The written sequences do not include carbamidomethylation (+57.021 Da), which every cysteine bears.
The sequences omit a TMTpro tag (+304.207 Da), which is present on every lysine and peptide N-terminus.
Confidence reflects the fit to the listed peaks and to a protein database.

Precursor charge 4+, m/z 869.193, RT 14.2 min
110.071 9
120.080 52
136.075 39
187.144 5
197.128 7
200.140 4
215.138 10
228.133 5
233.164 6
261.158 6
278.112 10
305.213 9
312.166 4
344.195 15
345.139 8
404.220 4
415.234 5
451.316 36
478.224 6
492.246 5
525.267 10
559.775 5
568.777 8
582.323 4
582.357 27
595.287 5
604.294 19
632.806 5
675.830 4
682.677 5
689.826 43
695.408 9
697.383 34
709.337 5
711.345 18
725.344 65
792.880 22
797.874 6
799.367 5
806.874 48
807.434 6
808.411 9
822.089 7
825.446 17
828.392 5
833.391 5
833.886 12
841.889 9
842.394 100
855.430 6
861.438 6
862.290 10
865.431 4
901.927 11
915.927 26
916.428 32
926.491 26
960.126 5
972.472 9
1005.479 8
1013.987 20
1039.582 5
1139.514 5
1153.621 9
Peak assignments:
110.071 → H immonium
120.080 → F immonium
136.075 → Y immonium
187.144 → int LT-CO
197.128 → int LT-H2O
200.140 → int NL-CO
215.138 → int LT
228.133 → int NL
233.164 → int FL-CO
261.158 → int FL
278.112 → int YN
305.213 → tag ion
345.139 → int TQD
404.220 → y4-H2O(2+)
451.316 → y1
492.246 → int TLYN
525.267 → b7(2+)
559.775 → b8-H2O(2+)
568.777 → b8(2+)
582.323 → b3
582.357 → y2
595.287 → b9-H2O(2+)
604.294 → b9(2+)
632.806 → b10(2+)
689.826 → b11(2+)
695.408 → b4
697.383 → y3
725.344 → b12(2+)
797.874 → b13-H2O(2+)
806.874 → b13(2+)
807.434 → y4-H2O
808.411 → y4-NH3
825.446 → y4
833.391 → b14-H2O(2+)
833.886 → b14-NH3(2+)
842.394 → b14(2+)
855.430 → b5
915.927 → b15(2+)
916.428 → b15(2+) isotope
926.491 → y5
972.472 → b16(2+)
1013.987 → b17-H2O(2+)
1039.582 → y6
1153.621 → y7
Peptide: GYGLCHGSAGNAYAFLTLYNLTQDMK (secure, 99%)
Mods: only the fixed ones | Intensity explained: 83% | Protein: Glutathione S-transferase LANCL1 (LANCL1, O43813) | Taxon: Homo sapiens | Measured neutral mass: 3472.743 Da

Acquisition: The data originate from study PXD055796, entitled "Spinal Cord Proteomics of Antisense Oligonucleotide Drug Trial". The specimen is from Homo sapiens. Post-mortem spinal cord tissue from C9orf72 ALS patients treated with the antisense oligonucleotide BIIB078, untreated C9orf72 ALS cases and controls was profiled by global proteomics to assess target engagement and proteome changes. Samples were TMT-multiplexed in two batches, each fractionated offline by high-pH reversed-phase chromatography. Protein digestion was performed with trypsin. Spectra from Orbitrap Astral, fragmentation method HCD.